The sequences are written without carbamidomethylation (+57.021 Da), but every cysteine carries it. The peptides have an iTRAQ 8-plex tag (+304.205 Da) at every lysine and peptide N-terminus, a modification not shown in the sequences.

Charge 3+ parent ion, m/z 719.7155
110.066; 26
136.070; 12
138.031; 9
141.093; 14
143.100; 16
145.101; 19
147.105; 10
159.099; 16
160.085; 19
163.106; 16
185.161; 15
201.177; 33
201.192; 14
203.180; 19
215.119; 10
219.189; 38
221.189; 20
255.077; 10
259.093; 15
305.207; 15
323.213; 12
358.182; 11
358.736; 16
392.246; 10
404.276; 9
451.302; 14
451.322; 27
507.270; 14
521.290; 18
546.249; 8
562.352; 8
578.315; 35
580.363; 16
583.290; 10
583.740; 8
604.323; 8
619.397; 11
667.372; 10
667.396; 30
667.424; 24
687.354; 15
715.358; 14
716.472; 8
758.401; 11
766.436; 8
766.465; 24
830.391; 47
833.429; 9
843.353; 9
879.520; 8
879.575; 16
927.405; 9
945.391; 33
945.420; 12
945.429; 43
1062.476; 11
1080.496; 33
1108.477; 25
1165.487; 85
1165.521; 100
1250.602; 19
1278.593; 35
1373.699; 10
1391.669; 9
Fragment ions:
b4²⁺ 358.182
b1 392.246
y1 451.322
b2 521.290
y2-H2O 562.352
b3 578.315
y2 580.363
y3 667.396
b4 715.358
y4 766.465
b5 830.391
b6-H2O 927.405
b6 945.420
a7 1080.496
b7 1108.477
b8 1165.521
a9 1250.602
b9 1278.593
b10 1391.669
Suggested sequence: SEGHDDYGLLVSEK (0.99)
Modified residues: only the fixed ones; Molecular formula: C80[13C]14H149N23[15N]2O32; Matched intensity: 39%; Bond coverage: 13 of 13; Neutral mass: 2156.125 Da

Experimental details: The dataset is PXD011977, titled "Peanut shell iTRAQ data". The specimen is from Arachis hypogaea. The sample: run type: fraction series; material: shell; extract: high-pH reversed-phase peptide fraction; itraq channels: mixed treatment conditions. Protein cleavage by trypsin. Acquired on TripleTOF 5600.